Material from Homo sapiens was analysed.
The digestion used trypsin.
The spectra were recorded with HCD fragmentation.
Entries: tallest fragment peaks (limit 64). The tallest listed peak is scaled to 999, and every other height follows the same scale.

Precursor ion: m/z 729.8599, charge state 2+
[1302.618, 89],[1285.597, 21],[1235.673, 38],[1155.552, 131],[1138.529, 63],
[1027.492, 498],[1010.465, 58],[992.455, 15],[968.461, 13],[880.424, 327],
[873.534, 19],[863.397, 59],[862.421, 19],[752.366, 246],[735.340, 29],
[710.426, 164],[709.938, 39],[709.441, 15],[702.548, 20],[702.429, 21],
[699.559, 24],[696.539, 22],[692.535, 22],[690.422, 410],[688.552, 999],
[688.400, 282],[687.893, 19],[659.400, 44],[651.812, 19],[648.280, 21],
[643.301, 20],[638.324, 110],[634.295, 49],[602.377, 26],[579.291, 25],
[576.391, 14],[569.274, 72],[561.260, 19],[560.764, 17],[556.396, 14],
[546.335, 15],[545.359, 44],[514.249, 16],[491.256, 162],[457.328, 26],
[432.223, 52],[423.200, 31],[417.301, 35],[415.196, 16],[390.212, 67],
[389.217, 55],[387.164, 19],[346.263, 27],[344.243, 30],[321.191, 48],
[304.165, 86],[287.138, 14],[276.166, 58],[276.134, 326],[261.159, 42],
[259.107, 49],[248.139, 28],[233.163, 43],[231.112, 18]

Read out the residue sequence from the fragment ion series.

The precursor is at m/z 729.8599, its charge is 2+, and its neutral mass is 1457.705 Da.

y ions, from the C-terminus, starting at water plus a proton (19.018):
y2 276.166: +257.148 = possibly E + K, or R + T
y3 390.212: +114.046 = N
y4 491.256: +101.044 = T
y5 638.324: +147.068 = F
y6 752.366: +114.042 = N
y7 880.424: +128.058 = Q
y8 1027.492: +147.068 = F
y9 1155.552: +128.060 = Q
y10 1302.618: +147.066 = F
Last y ion to whole peptide (MH+): 156.09 = possibly R, or G + V

b ladder as read from the N-terminus, with a proton (1.007) as the base:
b2 304.165: +303.158 = possibly F + R
b3 432.223: +128.058 = Q
b4 579.291: +147.068 = F
b ion 968.461: +389.170 = a gap, left open

Combined: [gap 156.09]FQFQNFTN[gap 257.148]. These steps give only the mass of each gap.

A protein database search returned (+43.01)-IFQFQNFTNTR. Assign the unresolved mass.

The gap of 156.09 is (+43.01)-I, calculated 156.090.
The gap of 257.148 is TR, calculated 257.149.
Peptide mass: 1457.705 Da (calculated).

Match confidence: almost certain
Explained peaks: internal FQ-CO = 248.139; internal FQ = 276.134; y2 = 276.166; b2 = 304.165; y3 = 390.212; b3-NH3 = 415.196; internal FQF = 423.200; b3 = 432.223; y4 = 491.256; y8++ = 514.249; y9-H2O++ = 569.274; b4 = 579.291; y5 = 638.324; y10-NH3++ = 643.301; y10++ = 651.812; y6-NH3 = 735.340; y6 = 752.366; y7-H2O = 862.421; y7-NH3 = 863.397; y7 = 880.424; b7 = 968.461; y8-NH3 = 1010.465; y8 = 1027.492; y9-NH3 = 1138.529; y9 = 1155.552; y10-NH3 = 1285.597; y10 = 1302.618